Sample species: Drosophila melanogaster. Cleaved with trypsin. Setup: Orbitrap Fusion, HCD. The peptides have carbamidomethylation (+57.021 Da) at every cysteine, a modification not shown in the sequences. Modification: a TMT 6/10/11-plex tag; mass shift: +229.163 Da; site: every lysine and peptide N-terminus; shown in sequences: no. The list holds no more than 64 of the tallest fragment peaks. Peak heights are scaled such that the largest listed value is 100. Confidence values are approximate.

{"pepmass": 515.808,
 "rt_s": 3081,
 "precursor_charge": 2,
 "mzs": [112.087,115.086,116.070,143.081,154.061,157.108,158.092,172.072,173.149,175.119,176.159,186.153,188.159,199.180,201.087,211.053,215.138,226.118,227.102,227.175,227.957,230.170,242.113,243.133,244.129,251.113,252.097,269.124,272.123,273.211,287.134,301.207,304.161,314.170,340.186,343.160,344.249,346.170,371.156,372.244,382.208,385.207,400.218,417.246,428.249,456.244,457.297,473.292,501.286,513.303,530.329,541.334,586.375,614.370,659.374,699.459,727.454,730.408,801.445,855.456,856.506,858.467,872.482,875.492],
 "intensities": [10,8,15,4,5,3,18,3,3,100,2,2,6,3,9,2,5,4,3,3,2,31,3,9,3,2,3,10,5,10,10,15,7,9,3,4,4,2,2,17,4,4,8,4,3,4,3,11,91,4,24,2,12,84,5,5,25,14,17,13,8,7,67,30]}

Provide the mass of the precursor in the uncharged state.
M = (m/z − 1.00728) × 2 = 1029.601 Da.

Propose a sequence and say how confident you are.
AAELLER (very likely)

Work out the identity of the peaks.
y1+	175.119
y2+	304.161
y3+	417.246
y4+	530.329
y5+	659.374
y6+	730.408
b1+	301.207
b2+	372.244
b3+	501.286
b4+	614.370
b5+	727.454
y1-H2O+	157.108
y1-NH3+	158.092
y2-NH3+	287.134
y3-NH3+	400.218
y4-NH3+	513.303
a1+	273.211
a2+	344.249
a3+	473.292
a4+	586.375
a5+	699.459
internal-LL-CO	199.180
internal-AE	201.087
internal-EL-CO	215.138
internal-LL	227.175
internal-EL	243.133
internal-AEL	314.170
immonium R-NH3	112.087
tag ion	230.170

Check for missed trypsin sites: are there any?
None present.

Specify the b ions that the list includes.
b1, b2, b3, b4 and b5.

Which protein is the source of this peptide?
Tiggrin (Tig, Q9VMD9), residues 132 to 138; number of other genes with the same peptide: 1.